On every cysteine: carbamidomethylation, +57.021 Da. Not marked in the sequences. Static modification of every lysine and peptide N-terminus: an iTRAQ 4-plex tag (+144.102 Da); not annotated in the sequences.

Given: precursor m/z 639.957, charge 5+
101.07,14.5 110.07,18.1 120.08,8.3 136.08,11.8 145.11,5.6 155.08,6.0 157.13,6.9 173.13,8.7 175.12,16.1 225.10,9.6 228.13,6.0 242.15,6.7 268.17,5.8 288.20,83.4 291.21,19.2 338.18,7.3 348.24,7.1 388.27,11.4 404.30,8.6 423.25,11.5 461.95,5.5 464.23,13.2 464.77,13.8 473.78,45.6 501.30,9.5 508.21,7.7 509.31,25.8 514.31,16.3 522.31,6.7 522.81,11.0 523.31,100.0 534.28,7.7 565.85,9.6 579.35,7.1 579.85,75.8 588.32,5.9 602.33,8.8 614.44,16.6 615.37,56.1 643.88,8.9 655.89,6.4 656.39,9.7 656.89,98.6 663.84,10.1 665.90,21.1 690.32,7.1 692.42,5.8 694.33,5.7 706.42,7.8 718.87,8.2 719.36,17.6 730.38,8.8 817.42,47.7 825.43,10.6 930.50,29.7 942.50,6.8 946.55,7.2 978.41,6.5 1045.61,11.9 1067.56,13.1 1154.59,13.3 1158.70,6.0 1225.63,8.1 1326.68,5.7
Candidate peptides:
  LGKEETVLATVQALQTASHLSQQADLR (prob. 0.99)
Modified residues: only the fixed ones
Monoisotopic mass: 3194.7503 Da
Matched intensity: 75%
Neutral mass: 3194.749 Da
Marked peaks:
101.07,14.5 [immonium Q] 110.07,18.1 [immonium H] 120.08,8.3 [?] 136.08,11.8 [?] 145.11,5.6 [whole tag] 155.08,6.0 [?] 157.13,6.9 [?] 173.13,8.7 [?] 175.12,16.1 [y1] 225.10,9.6 [int SH] 228.13,6.0 [int VQ] 242.15,6.7 [int LQ] 268.17,5.8 [?] 288.20,83.4 [y2] 291.21,19.2 [?] 338.18,7.3 [int SHL] 348.24,7.1 [?] 388.27,11.4 [?] 404.30,8.6 [?] 423.25,11.5 [b5^2] 461.95,5.5 [?] 464.23,13.2 [?] 464.77,13.8 [b6-H2O^2] 473.78,45.6 [b6^2] 501.30,9.5 [?] 508.21,7.7 [?] 509.31,25.8 [?] 514.31,16.3 [b7-H2O^2] 522.31,6.7 [?] 522.81,11.0 [?] 523.31,100.0 [b7^2] 534.28,7.7 [y9^2] 565.85,9.6 [?] 579.35,7.1 [?] 579.85,75.8 [b8^2] 588.32,5.9 [?] 602.33,8.8 [y5] 614.44,16.6 [?] 615.37,56.1 [b9^2] 643.88,8.9 [?] 655.89,6.4 [?] 656.39,9.7 [?] 656.89,98.6 [b10-H2O^2] 663.84,10.1 [y12^2] 665.90,21.1 [b10^2] 690.32,7.1 [?] 692.42,5.8 [?] 694.33,5.7 [?] 706.42,7.8 [b11-H2O^2] 718.87,8.2 [y13-H2O^2] 719.36,17.6 [y13-NH3^2] 730.38,8.8 [y6] 817.42,47.7 [y7] 825.43,10.6 [?] 930.50,29.7 [y8] 942.50,6.8 [?] 946.55,7.2 [b6] 978.41,6.5 [?] 1045.61,11.9 [b7] 1067.56,13.1 [y9] 1154.59,13.3 [y10] 1158.70,6.0 [b8] 1225.63,8.1 [y11] 1326.68,5.7 [y12]

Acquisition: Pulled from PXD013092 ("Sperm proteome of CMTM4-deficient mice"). Species of origin: Mus musculus. Sample conditions: material: sperm; itraq mix: Cmtm4 knockout and wild type. Digestion enzyme: trypsin. Mass spectrometer used: Q Exactive.